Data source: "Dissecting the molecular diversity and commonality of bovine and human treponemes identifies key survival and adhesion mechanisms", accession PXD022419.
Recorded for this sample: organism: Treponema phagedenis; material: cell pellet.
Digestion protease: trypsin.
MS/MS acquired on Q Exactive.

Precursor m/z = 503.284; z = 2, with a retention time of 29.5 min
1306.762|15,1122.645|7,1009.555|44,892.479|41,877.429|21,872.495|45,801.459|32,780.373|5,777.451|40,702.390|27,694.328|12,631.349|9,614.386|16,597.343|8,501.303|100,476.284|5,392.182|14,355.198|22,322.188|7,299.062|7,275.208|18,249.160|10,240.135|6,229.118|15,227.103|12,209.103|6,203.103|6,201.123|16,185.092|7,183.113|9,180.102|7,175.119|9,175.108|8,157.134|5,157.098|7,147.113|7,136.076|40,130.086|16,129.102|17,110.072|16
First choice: LDYLPEKK
Posterior probability: 99%
Modified residues: none; Calculated monoisotopic mass: 1004.5542 Da; Measured neutral mass: 1004.553 Da; Residues the ladder does not order: P5-E6
What each peak is: {"147.113": "y1 +K", "275.208": "y2 +K", "501.303": "y4 +PE", "614.386": "y5 +L", "777.451": "y6 +Y", "892.479": "y7 +D", "229.118": "b2 +LD", "392.182": "b3 +Y", "129.102": "y1-H2O", "130.086": "y1-NH3", "201.123": "a2", "227.103": "int(PE)", "355.198": "int(PEK)", "136.076": "Y immonium"}